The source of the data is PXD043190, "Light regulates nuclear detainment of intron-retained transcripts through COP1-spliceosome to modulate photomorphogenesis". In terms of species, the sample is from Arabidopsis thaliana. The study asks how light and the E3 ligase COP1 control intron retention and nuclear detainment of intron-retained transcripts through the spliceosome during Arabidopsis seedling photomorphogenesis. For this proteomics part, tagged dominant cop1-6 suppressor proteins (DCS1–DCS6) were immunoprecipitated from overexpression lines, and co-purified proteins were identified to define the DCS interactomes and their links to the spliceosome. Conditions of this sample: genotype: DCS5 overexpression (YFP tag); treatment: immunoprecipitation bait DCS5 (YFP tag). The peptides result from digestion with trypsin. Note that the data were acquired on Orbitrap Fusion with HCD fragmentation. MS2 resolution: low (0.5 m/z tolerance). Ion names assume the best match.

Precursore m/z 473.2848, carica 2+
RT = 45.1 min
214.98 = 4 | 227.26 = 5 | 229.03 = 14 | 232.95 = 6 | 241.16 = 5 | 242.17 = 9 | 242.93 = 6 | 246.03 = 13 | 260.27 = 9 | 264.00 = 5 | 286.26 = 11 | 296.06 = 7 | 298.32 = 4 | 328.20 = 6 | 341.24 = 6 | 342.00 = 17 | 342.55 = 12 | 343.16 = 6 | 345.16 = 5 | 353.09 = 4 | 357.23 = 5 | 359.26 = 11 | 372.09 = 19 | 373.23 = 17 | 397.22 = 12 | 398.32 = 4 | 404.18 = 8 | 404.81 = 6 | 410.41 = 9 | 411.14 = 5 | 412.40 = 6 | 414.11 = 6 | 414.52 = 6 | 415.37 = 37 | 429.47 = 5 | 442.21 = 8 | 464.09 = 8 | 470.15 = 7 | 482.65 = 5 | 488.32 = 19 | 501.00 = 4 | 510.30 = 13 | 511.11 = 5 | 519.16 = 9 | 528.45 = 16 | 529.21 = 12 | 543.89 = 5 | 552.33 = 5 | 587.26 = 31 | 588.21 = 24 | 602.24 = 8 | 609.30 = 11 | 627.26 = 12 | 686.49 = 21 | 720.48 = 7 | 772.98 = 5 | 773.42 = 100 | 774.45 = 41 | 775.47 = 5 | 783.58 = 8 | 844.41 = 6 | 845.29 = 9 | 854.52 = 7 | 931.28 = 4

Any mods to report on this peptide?
No reportable modification.

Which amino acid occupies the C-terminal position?
Lysine, written K.

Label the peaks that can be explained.
* 246.03 = y2 +VK
* 488.32 = y4 +EL
* 686.49 = y6 +VV
* 773.42 = y7 +S
* 844.41 = y8 +A
* 260.27 = b3 +TAS
* 242.17 = b3-18
* 359.26 = y3 or b4
* 587.26 = y5 or b6
* 464.09 = precursor-18(2+)
* 774.45 = y7 M+1

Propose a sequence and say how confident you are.
TASVVELVK - 0.99

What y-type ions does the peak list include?
y2, y4, y6, y7 and y8.